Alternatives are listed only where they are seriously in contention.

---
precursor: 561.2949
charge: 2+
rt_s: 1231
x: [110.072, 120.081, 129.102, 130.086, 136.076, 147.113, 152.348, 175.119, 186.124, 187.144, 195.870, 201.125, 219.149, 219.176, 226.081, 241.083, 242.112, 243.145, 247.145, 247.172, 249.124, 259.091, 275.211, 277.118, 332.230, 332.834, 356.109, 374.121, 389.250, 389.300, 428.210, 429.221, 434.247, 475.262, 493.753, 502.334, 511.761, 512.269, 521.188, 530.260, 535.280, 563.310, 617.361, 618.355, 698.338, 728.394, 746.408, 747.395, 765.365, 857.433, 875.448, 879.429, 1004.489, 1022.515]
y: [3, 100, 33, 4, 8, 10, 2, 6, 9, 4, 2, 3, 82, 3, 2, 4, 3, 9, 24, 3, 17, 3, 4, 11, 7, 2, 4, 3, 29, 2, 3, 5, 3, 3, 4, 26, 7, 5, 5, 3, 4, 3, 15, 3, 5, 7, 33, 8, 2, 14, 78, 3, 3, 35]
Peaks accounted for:
mz,ion
147.11,y1 +K
275.21,y2 +K
332.23,y3 +G
389.25,y4 +G
502.33,y5 +I
617.36,y6 +D
746.41,y7 +E
875.45,y8 +E
1022.52,y9 +F
511.76,y9²⁺
247.15,b2 +VF
129.10,y1-H2O
130.09,y1-NH3
728.39,y7-H2O
857.43,y8-H2O
429.22,y8-H2O²⁺
219.15,a2
186.12,GK internal
241.08,EE-H2O internal
243.15,GGK internal
249.12,FE-CO internal
259.09,EE internal
277.12,FE internal
356.11,EED-H2O internal
374.12,EED internal
521.19,FEED internal
120.08,imm(F)
Peptide: VFEEDIGGKK
P(correct): 99%
PTMs: none; Explained intensity: 86%; Bond coverage: 9 of 9; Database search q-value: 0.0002; Source protein: Glycerol-3-phosphate dehydrogenase [NAD(+)], cytoplasmic (GPD1, P21695); Residues whose order the peaks leave open: none

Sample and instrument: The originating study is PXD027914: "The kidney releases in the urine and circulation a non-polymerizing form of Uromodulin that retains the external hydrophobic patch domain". organism=Homo sapiens. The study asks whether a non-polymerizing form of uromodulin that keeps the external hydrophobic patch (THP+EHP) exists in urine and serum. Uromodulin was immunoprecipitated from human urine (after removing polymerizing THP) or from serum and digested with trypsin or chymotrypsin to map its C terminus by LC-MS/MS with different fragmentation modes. Sample conditions: material: urine; method: Orbitrap Exploris 480, FAIMS 3 compensation voltages, 180 min gradient. Cleaved with trypsin. MS2 fragmentation method: HCD.